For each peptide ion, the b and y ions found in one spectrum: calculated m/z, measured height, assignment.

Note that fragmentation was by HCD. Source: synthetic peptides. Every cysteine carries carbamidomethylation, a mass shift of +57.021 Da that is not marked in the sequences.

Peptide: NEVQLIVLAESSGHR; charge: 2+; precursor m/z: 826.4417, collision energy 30
• (175.12 20.0) "y1"
• (244.09 54.0) "b2"
• (343.16 49.0) "b3"
• (456.23 5.0) "y4"
• (471.22 22.0) "b4"
• (543.26 17.0) "y5"
• (584.30 41.0) "b5"
• (672.31 25.0) "y6"
• (697.39 16.0) "b6"
• (704.90 9.0) "y13^2"
• (743.34 56.0) "y7"
• (769.42 3.0) "y14^2"
• (796.46 14.0) "b7"
• (856.43 64.0) "y8"
• (955.50 100.0) "y9"
• (1068.58 78.0) "y10"
• (1181.66 44.0) "y11"
• (1309.72 35.0) "y12"
• (1408.79 4.0) "y13"

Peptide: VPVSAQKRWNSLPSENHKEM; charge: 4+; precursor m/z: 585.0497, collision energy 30
• (150.06 13.3) "y1"
• (197.13 53.3) "b2"
• (296.20 6.7) "b3"
• (329.65 10.0) "y5^2"
• (407.20 13.3) "y3"
• (486.22 63.3) "y8^2"
• (544.25 10.0) "y4"
• (585.96 3.3) "y14^3"
• (627.34 13.3) "b11^2"
• (652.32 10.0) "y16^3"
• (658.30 13.3) "y5"
• (681.33 100.0) "y17^3"
• (683.88 16.7) "b12^2"
• (687.03 6.7) "b18^3"
• (714.36 76.7) "y18^3"
• (730.05 3.3) "b19^3"
• (746.71 80.0) "y19^3"
• (787.34 3.3) "y6"
• (840.45 3.3) "b15^2"
• (874.37 10.0) "y7"
• (971.43 53.3) "y8"
• (1021.50 10.0) "y17^2"

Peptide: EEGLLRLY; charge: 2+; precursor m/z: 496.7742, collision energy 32
• (182.08 15.0) "y1"
• (259.09 6.0) "b2"
• (295.17 5.0) "y2"
• (316.11 4.0) "b3"
• (339.22 2.0) "y5^2"
• (451.27 39.0) "y3"
• (564.35 100.0) "y4"
• (677.43 11.0) "y5"
• (698.38 3.0) "b6"
• (734.46 81.0) "y6"
• (811.47 2.0) "b7"
• (863.50 5.0) "y7"

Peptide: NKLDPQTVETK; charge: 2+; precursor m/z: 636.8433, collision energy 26
• (147.11 4.0) "y1"
• (243.15 40.0) "b2"
• (248.16 22.0) "y2"
• (356.23 34.0) "b3"
• (377.20 7.0) "y3"
• (471.26 52.0) "b4"
• (476.27 4.0) "y4"
• (577.32 6.0) "y5"
• (579.82 20.0) "y10^2"
• (696.37 2.0) "b6"
• (797.42 3.0) "b7"
• (802.43 100.0) "y7"
• (896.48 6.0) "b8"
• (917.46 67.0) "y8"
• (1025.53 15.0) "b9"
• (1030.54 86.0) "y9"
• (1126.57 3.0) "b10"

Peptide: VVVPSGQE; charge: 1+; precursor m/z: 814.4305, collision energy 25
• (199.14 3.0) "b2"
• (298.21 3.0) "b3"
• (333.14 2.0) "y3"
• (482.30 2.0) "b5"
• (517.23 100.0) "y5"
• (616.29 8.0) "y6"
• (667.38 2.0) "b7"

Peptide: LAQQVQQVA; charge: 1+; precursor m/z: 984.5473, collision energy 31
• (185.13 9.0) "b2"
• (189.12 11.0) "y2"
• (313.19 51.0) "b3"
• (441.25 100.0) "b4"
• (540.31 87.0) "b5"
• (668.37 33.0) "b6"
• (796.43 42.0) "b7"
• (895.50 27.0) "b8"

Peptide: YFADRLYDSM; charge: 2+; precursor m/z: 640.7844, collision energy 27
• (150.06 17.0) "y1"
• (237.09 25.0) "y2"
• (311.14 22.0) "b2"
• (352.12 2.0) "y3"
• (515.18 2.0) "y4"
• (522.74 3.0) "b8^2"
• (566.26 4.0) "b9^2"
• (653.30 5.0) "b5"
• (766.39 11.0) "b6"
• (784.37 6.0) "y6"
• (899.39 17.0) "y7"
• (929.45 21.0) "b7"
• (970.43 100.0) "y8"
• (1044.48 34.0) "b8"
• (1117.50 25.0) "y9"
• (1131.51 15.0) "b9"

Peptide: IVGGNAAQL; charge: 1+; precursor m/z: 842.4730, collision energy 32
• (132.10 3.0) "y1"
• (213.16 50.0) "b2"
• (260.16 80.3) "y2"
• (270.18 12.1) "b3"
• (327.20 13.6) "b4"
• (331.20 30.3) "y3"
• (402.23 4.5) "y4"
• (441.25 37.9) "b5"
• (512.28 100.0) "b6"
• (583.32 78.8) "b7"
• (630.32 19.7) "y7"
• (711.38 39.4) "b8"
• (729.39 13.6) "y8"

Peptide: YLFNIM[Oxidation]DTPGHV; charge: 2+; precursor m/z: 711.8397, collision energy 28
• (255.15 18.0) "y2"
• (277.15 100.0) "b2"
• (312.17 7.0) "y3"
• (386.67 1.0) "y7^2"
• (409.22 99.0) "y4"
• (424.22 15.0) "b3"
• (443.21 13.0) "y8^2"
• (500.23 7.0) "y9^2"
• (510.27 37.0) "y5"
• (538.27 18.0) "b4"
• (573.77 41.0) "y10^2"
• (625.29 29.0) "y6"
• (630.31 8.0) "y11^2"
• (651.35 12.0) "b5"
• (653.30 3.0) "b11^2"
• (772.33 90.0) "y7"
• (798.39 2.0) "b6"
• (885.41 43.0) "y8"
• (913.41 2.0) "b7"
• (999.46 62.0) "y9"
• (1014.46 4.0) "b8"
• (1146.52 76.0) "y10"
• (1259.61 5.0) "y11"